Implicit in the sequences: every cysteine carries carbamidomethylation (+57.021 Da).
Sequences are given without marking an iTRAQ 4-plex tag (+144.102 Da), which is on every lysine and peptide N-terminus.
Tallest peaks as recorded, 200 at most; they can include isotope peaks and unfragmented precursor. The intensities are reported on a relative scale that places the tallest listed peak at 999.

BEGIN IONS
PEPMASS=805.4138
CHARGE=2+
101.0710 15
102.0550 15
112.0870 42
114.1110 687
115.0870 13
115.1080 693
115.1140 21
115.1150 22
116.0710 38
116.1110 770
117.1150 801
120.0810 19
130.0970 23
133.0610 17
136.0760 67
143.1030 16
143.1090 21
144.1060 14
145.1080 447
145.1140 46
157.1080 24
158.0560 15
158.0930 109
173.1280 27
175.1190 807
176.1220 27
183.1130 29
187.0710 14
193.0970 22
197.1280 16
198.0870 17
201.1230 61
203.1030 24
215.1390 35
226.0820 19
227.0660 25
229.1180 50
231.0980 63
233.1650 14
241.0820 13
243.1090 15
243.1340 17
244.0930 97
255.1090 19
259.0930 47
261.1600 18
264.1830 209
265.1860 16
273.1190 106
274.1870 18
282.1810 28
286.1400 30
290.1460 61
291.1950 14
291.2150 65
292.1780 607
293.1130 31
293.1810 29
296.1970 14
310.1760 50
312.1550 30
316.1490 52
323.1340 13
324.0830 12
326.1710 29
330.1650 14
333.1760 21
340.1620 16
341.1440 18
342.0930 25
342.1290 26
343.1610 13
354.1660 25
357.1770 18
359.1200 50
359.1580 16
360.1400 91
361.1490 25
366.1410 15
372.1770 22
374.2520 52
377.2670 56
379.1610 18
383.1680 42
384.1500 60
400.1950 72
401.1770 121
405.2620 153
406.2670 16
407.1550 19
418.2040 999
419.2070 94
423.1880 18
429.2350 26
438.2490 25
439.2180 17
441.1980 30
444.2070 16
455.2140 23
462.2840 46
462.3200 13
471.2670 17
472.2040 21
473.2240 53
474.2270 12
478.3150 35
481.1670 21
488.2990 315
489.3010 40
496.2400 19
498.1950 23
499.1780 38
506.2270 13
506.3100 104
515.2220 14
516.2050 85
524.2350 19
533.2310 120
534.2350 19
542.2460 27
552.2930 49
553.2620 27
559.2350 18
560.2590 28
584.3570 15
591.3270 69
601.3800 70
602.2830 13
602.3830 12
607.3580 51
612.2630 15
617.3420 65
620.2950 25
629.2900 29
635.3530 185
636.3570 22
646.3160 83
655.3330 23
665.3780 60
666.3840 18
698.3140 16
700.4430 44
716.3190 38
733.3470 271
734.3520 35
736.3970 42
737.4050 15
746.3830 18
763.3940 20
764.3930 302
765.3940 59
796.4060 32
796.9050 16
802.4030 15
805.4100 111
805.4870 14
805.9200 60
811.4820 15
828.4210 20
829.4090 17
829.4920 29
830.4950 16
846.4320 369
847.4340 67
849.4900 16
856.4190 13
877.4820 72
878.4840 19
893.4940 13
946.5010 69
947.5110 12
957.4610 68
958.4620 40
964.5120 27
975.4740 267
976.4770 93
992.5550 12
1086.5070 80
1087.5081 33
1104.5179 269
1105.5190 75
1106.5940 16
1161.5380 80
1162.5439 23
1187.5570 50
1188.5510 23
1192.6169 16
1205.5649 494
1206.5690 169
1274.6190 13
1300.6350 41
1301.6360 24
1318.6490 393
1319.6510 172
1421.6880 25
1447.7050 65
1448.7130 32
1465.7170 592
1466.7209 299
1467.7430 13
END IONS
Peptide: FLTEELSLDQDR (confidence 99%)
Precursor mass error: +0.8 ppm; Share of listed intensity explained: 80%; Precursor neutral mass: 1608.813 Da; Order not shown by the fragments: none
Ions assigned:
101.07 → imm. Q
102.06 → imm. E
112.09 → imm. R-NH3
114.11 → tag reporter
115.11 → tag reporter
115.11 → tag reporter
115.12 → tag reporter
116.11 → tag reporter
117.12 → tag reporter
120.08 → imm. F
145.11 → cleaved tag
157.11 → y1-H2O
158.09 → y1-NH3
173.13 → internal-LS-CO
175.12 → y1
176.12 → y1 M+1
183.11 → internal-LS-H2O
197.13 → internal-LT-H2O
201.12 → internal-LS
203.10 → internal-TE-CO
215.14 → internal-LT
229.12 → internal-LD
231.10 → internal-TE
241.08 → internal-EE-H2O
243.13 → internal-EL
244.09 → internal-DQ
259.09 → internal-EE
264.18 → a1
265.19 → a1 M+1
273.12 → y2-NH3
290.15 → y2
292.18 → b1
293.18 → b1 M+1
312.16 → internal-ELS-H2O
316.15 → internal-SLD
330.17 → internal-ELS
342.13 → internal-TEE-H2O
354.17 → internal-EEL-H2O
357.18 → internal-LDQ
359.12 → internal-DQD
360.14 → internal-TEE
372.18 → internal-EEL
377.27 → a2
400.20 → y3-H2O
401.18 → y3-NH3
405.26 → b2
406.27 → b2 M+1
418.20 → y3
419.21 → y3 M+1
429.24 → internal-LSLD
444.21 → internal-SLDQ
472.20 → internal-LDQD
473.22 → internal-LTEE
474.23 → internal-LTEE M+1
478.32 → a3
488.30 → b3-H2O
489.30 → b3-H2O M+1
506.31 → b3
515.22 → y4-H2O
516.21 → y4-NH3
533.23 → y4
534.24 → y4 M+1
607.36 → a4
617.34 → b4-H2O
629.29 → y5-NH3
635.35 → b4
636.36 → b4 M+1
646.32 → y5
716.32 → y6-NH3
733.35 → y6
734.35 → y6 M+1
736.40 → a5
737.41 → a5 M+1
746.38 → b5-H2O
764.39 → b5
765.39 → b5 M+1
796.41 → precursor-H2O²⁺
796.91 → precursor-H2O²⁺ M+1
805.41 → precursor²⁺
828.42 → y7-H2O
829.41 → y7-NH3
846.43 → y7
847.43 → y7 M+1
849.49 → a6
877.48 → b6
878.48 → b6 M+1
946.50 → b7-H2O
947.51 → b7-H2O M+1
957.46 → y8-H2O
958.46 → y8-H2O M+1
964.51 → b7
975.47 → y8
976.48 → y8 M+1
1086.51 → y9-H2O
1087.51 → y9-H2O M+1
1104.52 → y9
1105.52 → y9 M+1
1187.56 → y10-H2O
1188.55 → y10-H2O M+1
1192.62 → b9
1205.56 → y10
1206.57 → y10 M+1
1300.64 → y11-H2O
1301.64 → y11-H2O M+1
1318.65 → y11
1319.65 → y11 M+1

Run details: The origin of the sample is Mus musculus. Conditions of this sample: material: sperm; itraq mix: Cmtm4 knockout and wild type. Digestion enzyme: trypsin. For these measurements the instrument was Q Exactive.